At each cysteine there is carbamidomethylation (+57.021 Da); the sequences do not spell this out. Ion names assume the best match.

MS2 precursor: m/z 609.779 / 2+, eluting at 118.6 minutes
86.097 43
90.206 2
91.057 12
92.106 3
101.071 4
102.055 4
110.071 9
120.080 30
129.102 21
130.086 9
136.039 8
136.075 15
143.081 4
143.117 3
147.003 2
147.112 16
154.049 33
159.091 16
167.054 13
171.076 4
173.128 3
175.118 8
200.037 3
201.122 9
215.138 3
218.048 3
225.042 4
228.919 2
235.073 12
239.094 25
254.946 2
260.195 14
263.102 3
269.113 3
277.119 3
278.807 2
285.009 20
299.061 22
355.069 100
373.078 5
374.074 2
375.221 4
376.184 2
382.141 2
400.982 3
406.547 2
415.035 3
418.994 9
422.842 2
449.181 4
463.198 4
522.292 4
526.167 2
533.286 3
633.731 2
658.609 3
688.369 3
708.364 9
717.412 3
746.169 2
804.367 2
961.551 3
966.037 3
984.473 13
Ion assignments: [(147.112, "y1"), (260.195, "y2"), (375.221, "y3"), (522.292, "y4"), (708.364, "y5"), (984.473, "y7"), (235.073, "b2"), (382.141, "b3"), (129.102, "y1-H2O"), (130.086, "y1-NH3"), (171.076, "b2-CH4SO"), (376.184, "int. FDL"), (449.181, "int. WFD"), (463.198, "int. FEW"), (86.097, "imm L/I"), (102.055, "imm E"), (120.080, "imm F"), (159.091, "imm W")]
ID: SM[+15.9949]FEWFDLK
P(correct): 99%
Chemical formula: C58H79N11O16S | Calculated mass: 1217.5427 Da | Matched intensity: 36% | Backbone bonds with an ion: 7 of 8 | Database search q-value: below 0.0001 | Protein's organism: Mytilus edulis | Measured neutral mass: 1217.543 Da | Stretches of unproven order: S1-M2

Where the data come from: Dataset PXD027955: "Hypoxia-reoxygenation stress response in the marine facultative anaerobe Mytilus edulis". The sample analysed here came from Mytilus edulis. Conditions of this sample: material: digestive gland mitochondria; extract: phosphoprotein enrichment; treatment: normoxic control. Digestion: trypsin. Instrument of acquisition: Q Exactive.